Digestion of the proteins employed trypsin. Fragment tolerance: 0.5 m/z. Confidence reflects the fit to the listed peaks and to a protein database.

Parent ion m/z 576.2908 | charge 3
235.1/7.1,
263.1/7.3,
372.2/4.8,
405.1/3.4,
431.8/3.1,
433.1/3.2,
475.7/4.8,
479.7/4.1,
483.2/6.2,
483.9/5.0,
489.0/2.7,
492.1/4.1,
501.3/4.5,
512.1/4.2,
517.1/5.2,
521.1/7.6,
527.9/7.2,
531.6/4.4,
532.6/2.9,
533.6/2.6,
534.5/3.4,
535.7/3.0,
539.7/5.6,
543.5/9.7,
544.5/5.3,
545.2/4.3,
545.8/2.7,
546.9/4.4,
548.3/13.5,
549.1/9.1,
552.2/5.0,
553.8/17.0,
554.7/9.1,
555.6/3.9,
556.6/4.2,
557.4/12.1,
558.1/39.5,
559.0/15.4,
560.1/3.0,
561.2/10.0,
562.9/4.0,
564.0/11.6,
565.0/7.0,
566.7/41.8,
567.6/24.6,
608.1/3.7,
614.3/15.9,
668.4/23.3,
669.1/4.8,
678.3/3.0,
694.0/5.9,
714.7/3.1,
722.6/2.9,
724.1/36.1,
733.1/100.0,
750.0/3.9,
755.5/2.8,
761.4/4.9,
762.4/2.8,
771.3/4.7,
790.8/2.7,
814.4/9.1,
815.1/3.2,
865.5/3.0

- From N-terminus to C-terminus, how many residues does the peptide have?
  14 amino acid residues.

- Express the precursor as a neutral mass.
  In daltons, 1725.851, from (m/z − 1.00728) × 3.

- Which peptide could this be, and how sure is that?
  VYESEKETFLEPQK
Certainty: near certain, 99%
Runners-up: none found

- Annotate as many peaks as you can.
  263.1 = b2, 372.2 = y3, 501.3 = y4, 543.5 = y13+++, 548.3 = b9-H2O++, 557.4 = b9++, 614.3 = y5, 668.4 = y11++, 724.1 = y12-H2O++, 733.1 = y12++, 761.4 = y6, 762.4 = y6 isotope, 814.4 = y13++, 865.5 = b7

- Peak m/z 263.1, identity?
  The identity of the m/z 263.1 peak is b2: the first 2 residues (VY), charge 1+.

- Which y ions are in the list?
  y3, y4, y5, y6, y11, y12 and y13.

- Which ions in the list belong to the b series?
  b2, b7 and b9.

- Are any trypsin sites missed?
  1 altogether: after K6.